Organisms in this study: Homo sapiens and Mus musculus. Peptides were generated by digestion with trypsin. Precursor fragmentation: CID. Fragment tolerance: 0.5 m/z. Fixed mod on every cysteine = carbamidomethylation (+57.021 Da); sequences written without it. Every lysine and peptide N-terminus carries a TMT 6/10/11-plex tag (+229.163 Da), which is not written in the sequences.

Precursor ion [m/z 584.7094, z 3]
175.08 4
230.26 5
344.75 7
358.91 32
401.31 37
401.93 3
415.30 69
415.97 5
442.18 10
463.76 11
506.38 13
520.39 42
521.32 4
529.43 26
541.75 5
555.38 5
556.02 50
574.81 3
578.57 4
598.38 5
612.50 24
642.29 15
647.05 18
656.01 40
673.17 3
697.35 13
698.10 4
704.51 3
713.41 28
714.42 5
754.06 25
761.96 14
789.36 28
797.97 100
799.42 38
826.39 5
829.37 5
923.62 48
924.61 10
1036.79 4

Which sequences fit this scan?
EKLPLAISPVAR
Certainty: high

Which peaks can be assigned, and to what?
b3++ at 415.30, b6++ at 556.02, y9 at 923.62, b5++ at 520.39, b8++ at 656.01, b2++ or b1 at 358.91, y7 at 713.41, b11++ at 789.36, y5 at 529.43, b10++ at 754.06, b7++ at 612.50, b8-H2O++ at 647.05, y6 at 642.29, y11++ at 697.35, b4++ at 463.76, y4 at 442.18, y9 isotope at 924.61, b3 at 829.37, y8 at 826.39, y7 isotope at 714.42, y1 at 175.08, y10 at 1036.79, b9++ at 704.51

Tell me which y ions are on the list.
y1, y4, y5, y6, y7, y8, y9, y10 and y11.